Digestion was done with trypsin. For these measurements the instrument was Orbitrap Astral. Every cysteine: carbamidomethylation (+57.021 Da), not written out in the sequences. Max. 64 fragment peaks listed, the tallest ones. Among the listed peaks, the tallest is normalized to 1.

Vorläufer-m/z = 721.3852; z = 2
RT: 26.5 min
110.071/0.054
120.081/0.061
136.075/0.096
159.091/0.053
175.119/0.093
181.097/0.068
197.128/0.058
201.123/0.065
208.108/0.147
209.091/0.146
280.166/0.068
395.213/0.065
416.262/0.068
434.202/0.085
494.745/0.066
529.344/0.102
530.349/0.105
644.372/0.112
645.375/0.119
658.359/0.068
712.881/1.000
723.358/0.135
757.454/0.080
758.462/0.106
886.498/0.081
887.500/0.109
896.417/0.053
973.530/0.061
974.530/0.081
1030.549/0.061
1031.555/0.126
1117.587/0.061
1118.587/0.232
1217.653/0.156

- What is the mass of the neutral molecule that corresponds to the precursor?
  1440.756 Da, where the mass equals 2 times (m/z − 1.00728).

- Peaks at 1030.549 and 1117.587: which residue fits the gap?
  The two peaks differ by 87.038; this matches serine (S), residue mass 87.032.

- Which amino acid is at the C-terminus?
  Arginine, i.e. R.

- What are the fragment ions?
  m/z 175.119: y1
m/z 197.128: internal-PV
m/z 208.108: b2-H2O
m/z 209.091: b2-NH3
m/z 416.262: y3
m/z 529.344: y4
m/z 644.372: y5
m/z 757.454: y6
m/z 886.498: y7
m/z 973.530: y8
m/z 1030.549: y9
m/z 1117.587: y10

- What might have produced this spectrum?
  QPVSGSEIDLQLR
Probability: 99%

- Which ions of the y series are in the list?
  y1, y3, y4, y5, y6, y7, y8, y9 and y10.

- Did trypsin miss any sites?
  No.